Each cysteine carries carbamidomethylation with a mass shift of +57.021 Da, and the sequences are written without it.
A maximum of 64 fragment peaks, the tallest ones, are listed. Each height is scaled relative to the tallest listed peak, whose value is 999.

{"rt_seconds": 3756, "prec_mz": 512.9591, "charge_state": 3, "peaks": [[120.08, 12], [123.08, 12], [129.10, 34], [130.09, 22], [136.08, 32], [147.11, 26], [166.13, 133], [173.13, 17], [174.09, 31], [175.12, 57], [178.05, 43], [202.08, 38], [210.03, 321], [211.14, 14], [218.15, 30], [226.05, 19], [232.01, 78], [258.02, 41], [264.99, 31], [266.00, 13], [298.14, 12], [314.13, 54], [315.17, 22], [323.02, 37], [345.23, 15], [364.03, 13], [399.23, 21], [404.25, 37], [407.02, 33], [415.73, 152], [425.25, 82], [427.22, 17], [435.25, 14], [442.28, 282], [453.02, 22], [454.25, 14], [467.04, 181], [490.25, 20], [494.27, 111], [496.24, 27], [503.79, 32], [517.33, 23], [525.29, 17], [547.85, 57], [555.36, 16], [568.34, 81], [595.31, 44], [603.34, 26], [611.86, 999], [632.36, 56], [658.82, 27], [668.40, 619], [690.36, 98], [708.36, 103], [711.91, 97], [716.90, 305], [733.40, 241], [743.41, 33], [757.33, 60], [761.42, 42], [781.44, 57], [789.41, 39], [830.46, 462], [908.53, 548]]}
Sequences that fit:
* NSLSARPAANLPGLR	0.99
Chemical formula: C65H113N23O20
Intensity explained: 47%
Cleavages seen: 9 of 14
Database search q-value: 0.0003
Protein match: Glycerol-3-phosphate acyltransferase (CHLRE_06g273250v5, H9CTH0)
Organism: Chlamydomonas reinhardtii
Precursor neutral mass: 1535.855 Da
Labelled peaks: 174.09 -> a2; 175.12 -> y1; 202.08 -> b2; 211.14 -> int LP; 298.14 -> b3-NH3; 315.17 -> b3; 345.23 -> y3; 425.25 -> y4-NH3; 442.28 -> y4; 555.36 -> y5; 568.34 -> y11++; 603.34 -> y12-NH3++; 611.86 -> y12++; 668.40 -> y13++; 711.91 -> y14++; 908.53 -> y9

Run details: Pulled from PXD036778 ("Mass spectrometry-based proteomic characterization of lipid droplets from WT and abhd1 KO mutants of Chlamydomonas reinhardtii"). Organism(s): Chlamydomonas reinhardtii. Digestion of the proteins employed trypsin. The instrument was Q Exactive HF.